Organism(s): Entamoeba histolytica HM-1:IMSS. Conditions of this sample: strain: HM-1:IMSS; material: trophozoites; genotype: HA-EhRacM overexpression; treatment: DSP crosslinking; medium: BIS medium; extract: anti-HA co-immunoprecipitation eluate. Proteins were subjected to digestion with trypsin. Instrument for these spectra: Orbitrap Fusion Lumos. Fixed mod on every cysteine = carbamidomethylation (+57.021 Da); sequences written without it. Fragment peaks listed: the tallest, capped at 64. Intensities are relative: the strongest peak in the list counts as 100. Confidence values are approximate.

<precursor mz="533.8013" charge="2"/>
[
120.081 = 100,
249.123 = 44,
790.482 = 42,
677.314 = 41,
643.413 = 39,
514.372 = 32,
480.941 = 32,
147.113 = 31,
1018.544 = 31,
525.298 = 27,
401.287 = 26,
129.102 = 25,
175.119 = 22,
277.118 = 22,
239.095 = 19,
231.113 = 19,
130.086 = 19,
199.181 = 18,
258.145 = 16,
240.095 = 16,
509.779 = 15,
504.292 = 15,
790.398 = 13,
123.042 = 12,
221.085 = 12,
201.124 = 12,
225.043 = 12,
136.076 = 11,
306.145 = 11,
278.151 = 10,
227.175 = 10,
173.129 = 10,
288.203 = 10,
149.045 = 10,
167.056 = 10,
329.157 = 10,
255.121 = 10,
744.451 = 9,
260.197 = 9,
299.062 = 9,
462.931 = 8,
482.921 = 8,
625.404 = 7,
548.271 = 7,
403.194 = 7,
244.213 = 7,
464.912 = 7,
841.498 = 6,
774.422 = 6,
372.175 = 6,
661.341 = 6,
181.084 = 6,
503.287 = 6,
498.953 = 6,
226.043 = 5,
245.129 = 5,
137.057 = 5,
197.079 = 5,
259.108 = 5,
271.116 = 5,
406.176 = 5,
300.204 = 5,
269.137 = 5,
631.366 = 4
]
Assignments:
imm F 120.081
y1+ 175.119
a2+ 249.123
b2-H2O+ 259.108
b2+ 277.118
y2+ 288.203
y3+ 401.287
b3-H2O+ 406.176
internal-FEIL 503.287
y4+ 514.372
y5-H2O+ 625.404
y5+ 643.413
y6+ 790.482
Assignment: EFFEILIR
Est. probability: 0.99
Elemental formula: C52H79N11O13; Precursor mass error: +2.0 ppm; Share of listed intensity explained: 37%; Bonds covered: 6 of 7; From protein: Rap-GAP domain-containing protein (EHI_138990, B1N3Q0); Observed mass: 1065.588 Da; Residues the ladder does not order: E1-F2